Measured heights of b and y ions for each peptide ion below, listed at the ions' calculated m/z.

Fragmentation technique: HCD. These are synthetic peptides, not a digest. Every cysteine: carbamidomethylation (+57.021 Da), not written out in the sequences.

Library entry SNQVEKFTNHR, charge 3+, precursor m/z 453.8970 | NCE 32
156.593=34 [y2²⁺] 175.119=368 [y1] 202.082=418 [b2] 213.614=26 [y3²⁺] 264.138=72 [y4²⁺]
312.178=238 [y2] 330.141=148 [b3] 337.672=144 [y5²⁺] 401.720=423 [y6²⁺] 417.211=8 [b7²⁺]
426.221=444 [y3] 429.209=38 [b4] 466.241=366 [y7²⁺] 515.775=480 [y8²⁺] 527.268=846 [y4]
558.252=26 [b5] 579.804=201 [y9²⁺] 593.286=11 [b10²⁺] 636.826=82 [y10²⁺] 674.337=999 [y5]
802.432=270 [y6] 833.415=10 [b7] 931.474=242 [y7] 1030.543=34 [y8]

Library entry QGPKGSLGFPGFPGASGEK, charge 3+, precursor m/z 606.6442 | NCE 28
147.113=39 [y1] 283.140=11 [b3] 323.164=164 [y7²⁺] 333.177=15 [y3] 363.201=14 [b8²⁺]
396.698=43 [y8²⁺] 420.209=16 [y4] 436.735=36 [b9²⁺] 473.735=999 [y10²⁺] 485.261=35 [b10²⁺]
513.772=62 [b11²⁺] 547.269=46 [y11²⁺] 548.267=55 [y6] 555.289=13 [b6] 587.306=17 [b12²⁺]
645.320=676 [y7] 668.373=21 [b7] 725.394=182 [b8] 792.389=71 [y8] 816.923=16 [y17²⁺]
849.410=174 [y9] 872.462=297 [b9] 946.463=297 [y10] 969.515=15 [b10] 1026.537=45 [b11]
1173.605=25 [b12]

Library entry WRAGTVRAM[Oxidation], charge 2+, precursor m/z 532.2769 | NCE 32
166.053=999 [y1] 237.090=228 [y2] 343.188=225 [b2] 414.235=655 [b7²⁺] 439.237=180 [y8²⁺]
449.754=106 [b8²⁺] 492.260=285 [y4] 650.329=197 [y6] 671.362=302 [b6] 721.366=552 [y7]

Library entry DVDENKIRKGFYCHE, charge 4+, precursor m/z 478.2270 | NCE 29
148.060=66 [y1] 215.103=58 [b2] 285.119=23 [y2] 330.130=4 [b3] 378.145=2 [y5²⁺]
403.866=3 [y9³⁺] 445.150=9 [y3] 446.564=3 [y10³⁺] 484.579=49 [y11³⁺] 527.593=64 [y12³⁺]
548.753=15 [y8²⁺] 565.935=999 [y13³⁺] 578.309=6 [b10²⁺] 588.283=6 [b14³⁺] 598.958=54 [y14³⁺]
605.295=40 [y9²⁺] 608.213=8 [y4] 669.343=20 [y10²⁺] 726.364=30 [y11²⁺] 755.282=3 [y5]
812.303=7 [y6] 848.399=6 [y13²⁺]

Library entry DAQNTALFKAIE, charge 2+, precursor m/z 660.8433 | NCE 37
148.060=526 [y1] 187.071=700 [b2] 261.145=309 [y2] 315.130=368 [b3] 429.173=109 [b4]
460.277=999 [y4] 530.221=125 [b5] 601.258=149 [b6] 607.345=380 [y5] 714.342=135 [b7]
720.429=180 [y6] 791.466=171 [y7] 861.410=110 [b8] 892.514=38 [y8] 1006.557=77 [y9]
1060.542=388 [b10]

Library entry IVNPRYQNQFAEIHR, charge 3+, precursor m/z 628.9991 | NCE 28
175.119=86 [y1] 213.160=187 [b2] 313.174=32 [y5²⁺] 327.203=84 [b3] 425.262=35 [y3]
554.305=79 [y4] 625.342=178 [y5] 630.828=31 [b10²⁺] 772.410=194 [y6] 779.897=426 [y12²⁺]
836.919=999 [y13²⁺] 871.478=25 [b7] 886.453=264 [y14²⁺] 900.469=29 [y7]

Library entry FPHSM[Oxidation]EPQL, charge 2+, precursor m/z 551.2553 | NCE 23
132.102=177 [y1] 245.128=18 [b2] 260.160=41 [y2] 357.213=280 [y3] 373.152=23 [b6²⁺]
382.187=33 [b3] 421.679=226 [b7²⁺] 485.708=999 [b8²⁺] 616.255=74 [b5] 745.297=621 [b6]
842.350=92 [b7] 857.382=14 [y7] 970.409=384 [b8]

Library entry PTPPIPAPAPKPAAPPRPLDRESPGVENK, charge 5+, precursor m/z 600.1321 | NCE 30
147.113=127 [y1] 199.108=445 [b2] 261.156=403 [y2] 296.160=22 [b3] 506.297=89 [b5]
508.262=42 [y9²⁺] 564.301=49 [y15³⁺] 587.980=27 [y16³⁺] 603.350=91 [b6] 611.659=23 [y17³⁺]
643.341=38 [y6] 644.010=999 [y18³⁺] 670.844=22 [y12²⁺] 674.387=53 [b7] 686.708=36 [y19³⁺]
719.059=154 [y20³⁺] 742.738=55 [y21³⁺] 775.089=287 [y22³⁺] 798.768=55 [y23³⁺] 831.119=546 [y24³⁺]
845.947=24 [y15²⁺] 868.813=27 [y25³⁺] 901.164=39 [y26³⁺] 916.984=24 [y17²⁺] 965.511=302 [y18²⁺]
1029.558=23 [y19²⁺] 1078.085=65 [y20²⁺] 1162.130=28 [y22²⁺] 1246.174=29 [y24²⁺]

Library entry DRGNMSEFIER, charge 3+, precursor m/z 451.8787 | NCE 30
175.119=359 [y1] 209.126=18 [y3²⁺] 272.135=19 [b2] 282.661=81 [y4²⁺] 287.624=13 [b5²⁺]
304.162=356 [y2] 331.140=34 [b6²⁺] 417.246=630 [y3] 443.200=651 [b4] 564.314=999 [y4]
574.240=486 [b5] 661.272=166 [b6] 693.357=545 [y5] 780.389=257 [y6] 790.315=331 [b7]
937.383=57 [b8]

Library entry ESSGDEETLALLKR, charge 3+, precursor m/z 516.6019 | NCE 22
175.119=11 [y1] 208.653=8 [y3²⁺] 217.082=65 [b2] 265.195=23 [y4²⁺] 300.713=24 [y5²⁺]
303.214=10 [y2] 304.114=2 [b3] 357.255=28 [y6²⁺] 407.779=104 [y7²⁺] 416.298=20 [y3]
472.300=283 [y8²⁺] 529.382=20 [y4] 536.822=672 [y9²⁺] 594.335=682 [y10²⁺] 600.419=30 [y5]
622.846=999 [y11²⁺] 666.362=781 [y12²⁺] 709.878=103 [y13²⁺] 713.503=7 [y6] 814.551=12 [y7]

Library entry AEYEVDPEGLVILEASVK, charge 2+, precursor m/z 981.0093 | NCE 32
147.113=35 [y1] 201.087=328 [b2] 246.181=20 [y2] 333.213=61 [y3] 364.150=342 [b3]
404.250=113 [y4] 493.193=389 [b4] 533.293=127 [y5] 592.261=88 [b5] 627.869=83 [y12²⁺]
646.377=184 [y6] 685.382=11 [y13²⁺] 707.288=60 [b6] 759.461=190 [y7] 858.529=139 [y8]
971.614=39 [y9] 1028.635=154 [y10] 1103.489=22 [b10] 1157.678=57 [y11] 1202.558=16 [b11]
1254.730=999 [y12] 1369.757=499 [y13] 1468.826=178 [y14] 1597.868=51 [y15] 1760.932=9 [y16]

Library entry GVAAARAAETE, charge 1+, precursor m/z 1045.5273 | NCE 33
148.060=30 [y1] 157.097=35 [b2] 228.134=410 [b3] 249.108=58 [y2] 299.171=383 [b4]
370.208=314 [b5] 378.151=43 [y3] 520.225=49 [y5] 526.310=715 [b6] 597.347=163 [b7]
668.384=90 [b8] 676.326=127 [y6] 747.363=140 [y7] 797.426=999 [b9] 818.400=65 [y8]
889.437=105 [y9] 898.474=341 [b10]

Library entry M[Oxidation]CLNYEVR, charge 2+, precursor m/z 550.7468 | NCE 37
175.119=495 [y1] 274.187=848 [y2] 308.073=373 [b2] 403.230=228 [y3] 421.157=130 [b3]
535.200=20 [b4] 566.293=377 [y4] 680.336=999 [y5] 698.264=10 [b5] 793.420=831 [y6]
953.451=319 [y7]

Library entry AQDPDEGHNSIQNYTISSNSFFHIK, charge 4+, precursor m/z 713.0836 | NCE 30
147.113=114 [y1] 200.103=717 [b2] 260.197=112 [y2] 315.130=365 [b3] 397.256=250 [y3]
446.737=25 [y7²⁺] 490.253=30 [y8²⁺] 533.769=180 [y9²⁺] 544.324=146 [y4] 582.749=23 [b11²⁺]
590.311=78 [y10²⁺] 640.835=53 [y11²⁺] 646.779=64 [b12²⁺] 691.393=124 [y5] 703.800=170 [b13²⁺]
778.425=209 [y6] 779.388=62 [y13²⁺] 785.332=27 [b14²⁺] 835.856=18 [b15²⁺] 843.418=22 [y14²⁺]
845.735=92 [y22³⁺] 884.077=27 [y23³⁺] 892.468=281 [y7] 979.500=417 [y8] 1066.532=999 [y9]
1097.537=26 [y19²⁺] 1164.492=27 [b11] 1179.616=454 [y10] 1280.663=336 [y11] 1443.727=21 [y12]